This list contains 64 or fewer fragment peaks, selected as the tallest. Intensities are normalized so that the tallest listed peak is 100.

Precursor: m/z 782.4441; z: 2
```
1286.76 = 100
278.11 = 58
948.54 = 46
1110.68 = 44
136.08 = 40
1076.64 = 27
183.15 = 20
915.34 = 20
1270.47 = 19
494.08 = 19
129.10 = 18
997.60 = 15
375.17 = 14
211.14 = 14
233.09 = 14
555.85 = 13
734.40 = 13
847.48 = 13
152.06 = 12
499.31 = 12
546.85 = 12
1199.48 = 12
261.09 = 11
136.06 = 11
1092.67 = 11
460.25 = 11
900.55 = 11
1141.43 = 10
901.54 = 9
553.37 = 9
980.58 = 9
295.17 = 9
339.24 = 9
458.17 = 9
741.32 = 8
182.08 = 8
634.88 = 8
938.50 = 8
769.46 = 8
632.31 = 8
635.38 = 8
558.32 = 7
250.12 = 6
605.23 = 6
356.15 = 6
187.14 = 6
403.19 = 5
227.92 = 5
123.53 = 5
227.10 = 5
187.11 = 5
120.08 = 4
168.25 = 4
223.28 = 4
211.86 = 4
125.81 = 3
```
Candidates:
* YNPIKTLKTNTIGT - 0.90
Modifications: none; Chemical formula: C70H118N18O22; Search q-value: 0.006; From protein: UDP-glucuronic acid decarboxylase 1 (UXS1, Q8NBZ7); Taxon: Homo sapiens; Precursor neutral mass: 1562.874 Da; Stretches of unproven order: Y1-N2, K8-T14
Fragment matches:
```
1286.76 = 100 <y12>
278.11 = 58 <b2>
948.54 = 46 <y9>
1110.68 = 44 <?>
136.08 = 40 <immonium Y>
1076.64 = 27 <y10>
183.15 = 20 <int(PI-CO)>
915.34 = 20 <?>
1270.47 = 19 <?>
494.08 = 19 <?>
129.10 = 18 <?>
997.60 = 15 <?>
375.17 = 14 <b3>
211.14 = 14 <int(PI)>
233.09 = 14 <?>
555.85 = 13 <?>
734.40 = 13 <y7>
847.48 = 13 <y8>
152.06 = 12 <?>
499.31 = 12 <?>
546.85 = 12 <?>
1199.48 = 12 <?>
261.09 = 11 <b2-NH3>
136.06 = 11 <?>
1092.67 = 11 <?>
460.25 = 11 <?>
900.55 = 11 <?>
1141.43 = 10 <?>
901.54 = 9 <?>
553.37 = 9 <int(PIKTL)>
980.58 = 9 <?>
295.17 = 9 <?>
339.24 = 9 <int(PIK)>
458.17 = 9 <?>
741.32 = 8 <?>
182.08 = 8 <?>
634.88 = 8 <y12-H2O²⁺>
938.50 = 8 <?>
769.46 = 8 <?>
632.31 = 8 <?>
635.38 = 8 <y12-NH3²⁺>
558.32 = 7 <?>
250.12 = 6 <a2>
605.23 = 6 <?>
356.15 = 6 <?>
187.14 = 6 <?>
403.19 = 5 <?>
227.92 = 5 <?>
123.53 = 5 <?>
227.10 = 5 <?>
187.11 = 5 <?>
120.08 = 4 <?>
168.25 = 4 <?>
223.28 = 4 <?>
211.86 = 4 <?>
125.81 = 3 <?>
```

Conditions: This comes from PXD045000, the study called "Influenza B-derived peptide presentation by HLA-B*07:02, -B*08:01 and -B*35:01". The analysed material came from Homo sapiens. Sample details: strain: C1R.B*35:01; material: B-lymphoblastoid cells; genotype: transfected with HLA-B*35:01; treatment: uninfected; extract: HLA class I peptides immunopurified with W6/32 antibody; fraction: pool 7. Note that the peptides were measured with no protease digestion. What were the spectra measured on? Q Exactive.